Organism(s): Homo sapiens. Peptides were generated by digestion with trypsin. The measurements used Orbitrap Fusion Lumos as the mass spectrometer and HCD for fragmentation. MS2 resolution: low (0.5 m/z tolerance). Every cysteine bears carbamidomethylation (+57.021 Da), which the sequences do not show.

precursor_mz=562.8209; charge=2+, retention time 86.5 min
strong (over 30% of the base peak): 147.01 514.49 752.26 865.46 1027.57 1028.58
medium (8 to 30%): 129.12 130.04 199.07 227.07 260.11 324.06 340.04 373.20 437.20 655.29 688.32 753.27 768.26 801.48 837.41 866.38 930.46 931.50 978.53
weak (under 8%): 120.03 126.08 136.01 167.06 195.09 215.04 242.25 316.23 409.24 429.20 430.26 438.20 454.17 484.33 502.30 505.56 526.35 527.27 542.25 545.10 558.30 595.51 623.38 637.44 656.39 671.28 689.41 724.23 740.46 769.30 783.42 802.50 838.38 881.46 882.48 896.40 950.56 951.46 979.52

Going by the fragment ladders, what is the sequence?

Given a precursor m/z of 562.8209 and a charge of 2+, the neutral mass equals 1123.627 Da.

y fragments, read from the C-terminus, starting with one water and one proton (19.018):
y1 147.01: +127.99 = K/Q
y2 260.11: +113.10 = L/I
y3 373.20: +113.09 = L/I
y4 502.30: +129.10 = E
y5 688.32: +186.02 = W
y6 801.48: +113.16 = L/I
y7 930.46: +128.98 = E
y8 1027.57: +97.11 = P
MH+ minus the last y ion: 97.06 = P

Series: b; read from: N-terminus; start: a proton (1.007):
b2 195.09: +194.08 = a gap (could be G + H, or P + P, in either order)
b3 324.06: +128.97 = E
b4 437.20: +113.14 = L/I
b5 623.38: +186.18 = W
b6 752.26: +128.88 = E
b7 865.46: +113.20 = L/I
b8 978.53: +113.07 = L/I
What is left from the last b ion to MH+ less water: 128.09 = K/Q

Answer: the peptide is PPEIWELLK, with calculated mass 1123.628 Da. The steps do not tell L from I or K from Q, so the letters chosen there are not shown by the ladders.

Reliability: 0.99
Interpreted peaks: y1-H2O 129.12; y1-NH3 130.04; y1 147.01; a2 167.06; b2 195.09; y2 260.11; b3 324.06; y3 373.20; b4 437.20; b4 M+1 438.20; y4-H2O 484.33; y4 502.30; y8++ 514.49; b5 623.38; y5-NH3 671.28; y5 688.32; y5 M+1 689.41; b6 752.26; b6 M+1 753.27; y6-H2O 783.42; y6 801.48; y6 M+1 802.50; a7 837.41; b7 865.46; b7 M+1 866.38; y7 930.46; y7 M+1 931.50; b8 978.53; b8 M+1 979.52; y8 1027.57; y8 M+1 1028.58